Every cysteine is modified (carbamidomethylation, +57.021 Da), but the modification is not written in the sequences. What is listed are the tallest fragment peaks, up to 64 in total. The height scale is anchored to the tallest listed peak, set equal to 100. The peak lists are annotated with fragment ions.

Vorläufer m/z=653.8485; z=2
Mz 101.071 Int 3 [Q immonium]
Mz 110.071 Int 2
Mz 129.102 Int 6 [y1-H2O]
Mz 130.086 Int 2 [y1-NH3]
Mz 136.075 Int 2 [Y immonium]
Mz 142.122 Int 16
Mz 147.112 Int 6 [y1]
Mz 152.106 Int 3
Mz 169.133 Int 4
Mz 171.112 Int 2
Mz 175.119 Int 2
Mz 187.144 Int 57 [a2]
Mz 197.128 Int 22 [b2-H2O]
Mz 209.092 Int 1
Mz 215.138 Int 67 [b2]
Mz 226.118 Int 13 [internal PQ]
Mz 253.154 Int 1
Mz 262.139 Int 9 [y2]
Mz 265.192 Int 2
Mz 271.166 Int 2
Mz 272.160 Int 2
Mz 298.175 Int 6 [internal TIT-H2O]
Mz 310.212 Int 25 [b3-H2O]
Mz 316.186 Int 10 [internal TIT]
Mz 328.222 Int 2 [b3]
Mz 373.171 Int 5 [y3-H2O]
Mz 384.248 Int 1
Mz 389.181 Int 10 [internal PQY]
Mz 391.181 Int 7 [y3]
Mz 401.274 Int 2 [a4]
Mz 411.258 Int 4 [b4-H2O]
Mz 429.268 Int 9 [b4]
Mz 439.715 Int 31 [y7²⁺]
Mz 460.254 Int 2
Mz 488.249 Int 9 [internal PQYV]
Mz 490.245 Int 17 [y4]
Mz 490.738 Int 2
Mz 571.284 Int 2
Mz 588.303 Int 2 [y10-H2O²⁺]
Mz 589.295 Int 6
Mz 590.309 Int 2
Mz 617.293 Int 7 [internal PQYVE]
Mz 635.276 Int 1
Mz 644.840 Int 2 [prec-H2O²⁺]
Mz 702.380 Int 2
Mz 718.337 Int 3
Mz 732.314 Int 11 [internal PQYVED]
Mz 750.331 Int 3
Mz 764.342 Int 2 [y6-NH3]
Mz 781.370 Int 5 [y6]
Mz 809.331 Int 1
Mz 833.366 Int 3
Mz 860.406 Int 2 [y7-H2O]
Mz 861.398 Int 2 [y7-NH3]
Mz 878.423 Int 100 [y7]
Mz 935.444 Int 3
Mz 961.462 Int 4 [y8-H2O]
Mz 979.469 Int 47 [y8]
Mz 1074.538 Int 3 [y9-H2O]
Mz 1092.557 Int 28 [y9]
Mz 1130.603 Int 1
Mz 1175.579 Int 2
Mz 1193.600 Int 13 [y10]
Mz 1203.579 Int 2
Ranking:
1) ITITPQYVEDK (confidence 99%)
Modifications: none
Share of listed intensity explained: 88%
Cleavages seen: 9 of 10
Protein match: ATP-dependent protease ATPase subunit HslU (hslU, A0ABM5LW89)
Organism: Bacillus atrophaeus

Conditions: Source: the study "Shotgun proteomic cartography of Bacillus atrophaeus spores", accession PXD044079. The sample was obtained from Bacillus atrophaeus ATCC 9372. Recorded for this sample: strain: ATCC 9372; material: spores; extract: SDS-PAGE single band, trypsin digest. Enzyme used for proteolysis: trypsin. Mass spectrometer: Q Exactive HF.